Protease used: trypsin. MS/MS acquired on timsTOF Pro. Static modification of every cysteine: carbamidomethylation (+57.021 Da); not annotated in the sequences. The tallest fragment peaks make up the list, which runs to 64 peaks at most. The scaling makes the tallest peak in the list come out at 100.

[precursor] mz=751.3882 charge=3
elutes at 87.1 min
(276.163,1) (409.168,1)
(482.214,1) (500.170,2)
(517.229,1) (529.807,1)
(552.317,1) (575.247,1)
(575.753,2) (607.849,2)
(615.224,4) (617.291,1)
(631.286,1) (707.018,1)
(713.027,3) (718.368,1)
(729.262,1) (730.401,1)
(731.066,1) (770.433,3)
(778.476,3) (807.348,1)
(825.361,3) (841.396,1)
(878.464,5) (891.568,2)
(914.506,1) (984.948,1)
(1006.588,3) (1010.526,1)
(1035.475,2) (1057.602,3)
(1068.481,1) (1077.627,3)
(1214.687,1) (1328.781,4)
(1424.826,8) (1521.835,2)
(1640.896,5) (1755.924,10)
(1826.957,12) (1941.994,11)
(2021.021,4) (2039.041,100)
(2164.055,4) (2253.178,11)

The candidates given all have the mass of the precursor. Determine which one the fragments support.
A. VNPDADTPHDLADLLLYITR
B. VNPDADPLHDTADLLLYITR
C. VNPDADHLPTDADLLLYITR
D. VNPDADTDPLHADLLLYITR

VNPDADTDPLHADLLLYITR, choice D.

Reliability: 0.99
Marked peaks: 276.163 is y(2) | 409.168 is b(4)-NH3 | 552.317 is y(4) | 607.849 is y(10)++ | 615.224 is internal PDADTD | 718.368 is y(19)+++ | 770.433 is y(13)++ | 778.476 is y(6) | 878.464 is y(15)++ | 891.568 is y(7) | 1006.588 is y(8) | 1077.627 is y(9) | 1214.687 is y(10) | 1424.826 is y(12) | 1521.835 is y(13)-H2O | 1640.896 is y(14) | 1755.924 is y(15) | 1826.957 is y(16) | 1941.994 is y(17) | 2021.021 is y(18)-H2O | 2039.041 is y(18)